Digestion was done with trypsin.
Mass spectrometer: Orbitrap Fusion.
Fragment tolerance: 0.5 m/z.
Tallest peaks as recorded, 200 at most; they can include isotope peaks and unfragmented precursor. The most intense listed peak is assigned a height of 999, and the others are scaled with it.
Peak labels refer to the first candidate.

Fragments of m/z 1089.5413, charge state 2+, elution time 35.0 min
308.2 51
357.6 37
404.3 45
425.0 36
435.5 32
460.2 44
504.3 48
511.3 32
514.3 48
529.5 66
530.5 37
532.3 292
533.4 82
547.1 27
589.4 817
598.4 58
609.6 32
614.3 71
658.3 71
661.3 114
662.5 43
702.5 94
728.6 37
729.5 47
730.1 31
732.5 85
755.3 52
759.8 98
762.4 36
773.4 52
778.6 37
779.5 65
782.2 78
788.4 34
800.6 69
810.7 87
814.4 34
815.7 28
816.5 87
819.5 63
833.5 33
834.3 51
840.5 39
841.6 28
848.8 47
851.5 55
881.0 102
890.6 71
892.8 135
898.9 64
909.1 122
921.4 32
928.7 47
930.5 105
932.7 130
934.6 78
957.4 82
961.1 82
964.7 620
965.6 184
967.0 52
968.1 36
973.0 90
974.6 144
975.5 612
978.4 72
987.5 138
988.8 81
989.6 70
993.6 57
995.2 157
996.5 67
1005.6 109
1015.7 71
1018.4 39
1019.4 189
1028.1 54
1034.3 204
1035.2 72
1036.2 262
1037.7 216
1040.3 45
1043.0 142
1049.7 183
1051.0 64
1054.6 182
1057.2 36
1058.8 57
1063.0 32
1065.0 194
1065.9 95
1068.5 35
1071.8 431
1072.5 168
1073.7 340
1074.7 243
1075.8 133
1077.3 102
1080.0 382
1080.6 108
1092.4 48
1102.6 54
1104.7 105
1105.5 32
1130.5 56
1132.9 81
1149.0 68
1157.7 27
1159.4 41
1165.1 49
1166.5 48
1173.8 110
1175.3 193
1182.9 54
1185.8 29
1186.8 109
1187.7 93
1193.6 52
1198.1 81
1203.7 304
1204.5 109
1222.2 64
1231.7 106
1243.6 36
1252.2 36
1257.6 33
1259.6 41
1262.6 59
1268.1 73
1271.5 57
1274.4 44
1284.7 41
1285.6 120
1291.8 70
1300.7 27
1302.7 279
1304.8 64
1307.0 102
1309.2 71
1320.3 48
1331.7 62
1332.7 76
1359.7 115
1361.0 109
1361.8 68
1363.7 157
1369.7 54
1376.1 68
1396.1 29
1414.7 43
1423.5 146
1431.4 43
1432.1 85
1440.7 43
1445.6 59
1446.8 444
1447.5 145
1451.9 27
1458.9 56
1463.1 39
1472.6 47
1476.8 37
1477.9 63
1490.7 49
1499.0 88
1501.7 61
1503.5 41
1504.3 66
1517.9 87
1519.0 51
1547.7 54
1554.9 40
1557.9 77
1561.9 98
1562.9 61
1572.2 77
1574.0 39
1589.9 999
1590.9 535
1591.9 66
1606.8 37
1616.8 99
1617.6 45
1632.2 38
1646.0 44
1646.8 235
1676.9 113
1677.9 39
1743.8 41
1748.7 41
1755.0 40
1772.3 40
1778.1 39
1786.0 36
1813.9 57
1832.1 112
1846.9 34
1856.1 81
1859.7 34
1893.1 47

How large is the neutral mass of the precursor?
It is 2177.068 Da, since (m/z − 1.00728) × 2 gives that value.

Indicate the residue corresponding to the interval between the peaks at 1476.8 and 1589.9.
Peak-to-peak difference 113.1; matches leucine or isoleucine (L/I), residue mass 113.1.

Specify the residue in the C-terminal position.
Lysine, written K.

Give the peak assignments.
532.3 → y6
589.4 → y7 +G
702.5 → y8 +I
975.5 → y10 +C(+57.02)I
1173.8 → y12 +VV
1302.7 → y13 +E
1359.7 → y14 +G
1446.8 → y15 +S
1517.9 → y16 +A
1616.8 → y17 +V
1893.1 → y19 +FE
661.3 → b6
732.5 → b7 +A
819.5 → b8 +S
1005.6 → b10 +GE
1104.7 → b11 +V
1203.7 → b12 +V
1363.7 → b13 +C(+57.02)
1476.8 → b14 +I
1589.9 → b15 +I
1646.8 → b16 +G
1743.8 → b17 +P
1284.7 → y13-H2O
987.5 → b10-H2O
1561.9 → a15
1080.0 → precursor-H2O²⁺
533.4 → y6 isotope
1105.5 → b11 isotope
1204.5 → b12 isotope
1519.0 → y16 isotope
1590.9 → b15 isotope

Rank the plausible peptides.
#1 GIDFEVASGEVVC(+57.02)IIGPSGSGK | 99%

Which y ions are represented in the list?
y6, y7, y8, y10, y12, y13, y14, y15, y16, y17 and y19.

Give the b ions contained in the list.
b6, b7, b8, b10, b11, b12, b13, b14, b15, b16 and b17.

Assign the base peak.
At m/z 1589.9 the ion is b15, which denotes the first 15 residues (GIDFEVASGEVVCII), charge 1+.

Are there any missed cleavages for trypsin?
Count: 0.